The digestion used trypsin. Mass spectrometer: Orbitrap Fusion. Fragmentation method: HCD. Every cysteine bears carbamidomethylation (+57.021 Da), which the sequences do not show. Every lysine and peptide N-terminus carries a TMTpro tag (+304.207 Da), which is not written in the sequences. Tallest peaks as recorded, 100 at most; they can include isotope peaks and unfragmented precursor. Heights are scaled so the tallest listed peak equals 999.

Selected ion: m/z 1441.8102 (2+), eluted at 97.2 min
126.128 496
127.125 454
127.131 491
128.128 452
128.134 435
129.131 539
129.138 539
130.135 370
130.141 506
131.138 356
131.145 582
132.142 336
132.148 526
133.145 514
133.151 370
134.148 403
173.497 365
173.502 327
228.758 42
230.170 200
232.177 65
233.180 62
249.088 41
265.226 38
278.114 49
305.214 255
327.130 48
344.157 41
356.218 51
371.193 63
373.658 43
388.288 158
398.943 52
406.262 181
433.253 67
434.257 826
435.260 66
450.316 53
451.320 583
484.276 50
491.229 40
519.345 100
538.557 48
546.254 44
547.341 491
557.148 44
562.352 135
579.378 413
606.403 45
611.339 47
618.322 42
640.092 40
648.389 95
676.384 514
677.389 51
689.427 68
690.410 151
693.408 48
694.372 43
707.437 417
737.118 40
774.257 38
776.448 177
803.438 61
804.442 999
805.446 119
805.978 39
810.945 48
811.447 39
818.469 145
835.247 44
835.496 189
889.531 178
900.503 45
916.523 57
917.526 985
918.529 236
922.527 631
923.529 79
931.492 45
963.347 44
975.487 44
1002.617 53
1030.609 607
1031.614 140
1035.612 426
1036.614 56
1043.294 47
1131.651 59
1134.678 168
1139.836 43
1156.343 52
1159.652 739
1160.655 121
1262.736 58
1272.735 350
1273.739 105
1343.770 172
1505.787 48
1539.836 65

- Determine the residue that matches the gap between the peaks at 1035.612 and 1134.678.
  Gap: 99.066 | Match: valine (V) | Residue mass: 99.068

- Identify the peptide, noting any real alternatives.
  {"EIEQLIELANYQVLSQQQK": 0.99}

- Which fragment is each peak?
  * 804.442 = b4
* 917.526 = b5
* 434.257 = b1
* 1159.652 = b7
* 922.527 = y5
* 1030.609 = b6
* 451.320 = y1
* 131.145 = reporter
* 129.131 = reporter
* 129.138 = reporter
* 132.148 = reporter
* 133.145 = reporter
* 676.384 = b3
* 130.141 = reporter
* 126.128 = reporter
* 127.131 = reporter
* 547.341 = b2
* 127.125 = reporter
* 128.128 = reporter
* 128.134 = reporter
* 1035.612 = y6
* 707.437 = y3
* 579.378 = y2
* 134.148 = reporter
* 130.135 = reporter
* 133.151 = reporter
* 131.138 = reporter
* 1272.735 = b8
* 132.142 = reporter
* 305.214 = cleaved tag
* 918.529 = b5 iso1
* 835.496 = y4
* 406.262 = a1
* 889.531 = a5
* 776.448 = a4
* 1343.770 = b9
* 1134.678 = y7
* 690.410 = y3-17
* 818.469 = y4-17
* 1031.614 = b6 iso1
* 562.352 = y2-17
* 1160.655 = b7 iso1
* 805.446 = b4 iso1
* 1273.739 = b8 iso1
* 519.345 = a2
* 648.389 = a3
* 923.529 = y5 iso1
* 689.427 = y3-18
* 435.260 = b1 iso1
* 1539.836 = y10
* 371.193 = internal-IEQ
* 1131.651 = a7
* 1262.736 = y8
* 1036.614 = y6 iso1
* 1002.617 = a6
* 677.389 = b3 iso1
* 356.218 = internal-LIE
* 484.276 = internal-IEQL
* 278.114 = internal-NY
* 900.503 = b5-17
* 344.157 = internal-SQQ

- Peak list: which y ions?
  y1, y2, y3, y4, y5, y6, y7, y8 and y10.

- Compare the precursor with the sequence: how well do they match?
  m/z (calc) = 1441.8096; error = +0.4 ppm.